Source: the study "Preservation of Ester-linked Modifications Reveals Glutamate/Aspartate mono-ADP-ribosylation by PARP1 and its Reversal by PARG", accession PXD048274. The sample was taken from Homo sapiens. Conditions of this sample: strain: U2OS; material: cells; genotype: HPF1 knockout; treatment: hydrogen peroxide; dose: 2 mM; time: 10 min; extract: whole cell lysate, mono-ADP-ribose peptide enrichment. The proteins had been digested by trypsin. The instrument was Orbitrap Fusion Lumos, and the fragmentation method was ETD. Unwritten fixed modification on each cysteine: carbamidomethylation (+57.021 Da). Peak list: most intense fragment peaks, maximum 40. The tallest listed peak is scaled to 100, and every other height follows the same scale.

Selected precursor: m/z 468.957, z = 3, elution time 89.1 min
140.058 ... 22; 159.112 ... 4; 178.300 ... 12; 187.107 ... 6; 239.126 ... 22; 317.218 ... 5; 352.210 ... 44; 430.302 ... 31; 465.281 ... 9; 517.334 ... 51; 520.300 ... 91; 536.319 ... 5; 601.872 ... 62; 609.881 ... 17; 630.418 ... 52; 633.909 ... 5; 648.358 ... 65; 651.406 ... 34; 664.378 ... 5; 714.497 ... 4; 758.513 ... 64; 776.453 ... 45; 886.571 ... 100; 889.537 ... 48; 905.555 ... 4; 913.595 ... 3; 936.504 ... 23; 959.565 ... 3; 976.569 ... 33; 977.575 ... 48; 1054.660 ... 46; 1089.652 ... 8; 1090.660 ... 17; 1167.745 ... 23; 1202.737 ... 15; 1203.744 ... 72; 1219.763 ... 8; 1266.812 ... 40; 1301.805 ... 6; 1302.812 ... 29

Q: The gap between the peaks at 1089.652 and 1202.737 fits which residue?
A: They sit 113.085 apart, and that matches leucine or isoleucine (L/I) (residue mass 113.084).

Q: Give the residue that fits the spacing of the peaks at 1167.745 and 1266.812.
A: Peak-to-peak difference 99.067; matches valine (V), residue mass 99.068.

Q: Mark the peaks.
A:
- 886.571: c8
- 520.300: z5
- 1203.744: z11+H
- 648.358: z6
- 758.513: c7
- 601.872: z11^2
- 630.418: c6
- 517.334: c5
- 889.537: z8
- 977.575: z9+H
- 1054.660: c10
- 776.453: z7
- 352.210: z3
- 1266.812: c12
- 651.406: z12^2
- 976.569: z9
- 430.302: c4
- 1302.812: z12+H
- 1167.745: c11
- 140.058: z1
- 239.126: z2
- 1090.660: z10+H
- 1202.737: z11
- 465.281: y4
- 1089.652: z10
- 1301.805: z12
- 317.218: c3
- 536.319: y5
- 664.378: y6
- 633.909: c12^2
- 905.555: y8

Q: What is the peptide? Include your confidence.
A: SVLISLKQAPLVH
Estimated confidence: 99%

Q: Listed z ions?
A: z1, z2, z3, z5, z6, z7, z8, z9, z10, z11 and z12.

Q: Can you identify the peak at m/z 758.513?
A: Ion c7 is the peak at m/z 758.513: the first 7 residues (SVLISLK), charge 1+.

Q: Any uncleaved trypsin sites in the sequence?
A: 1, C-terminal to K7.

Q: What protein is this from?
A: Clathrin light chain A (CLTA, P09496), residues 236 to 248.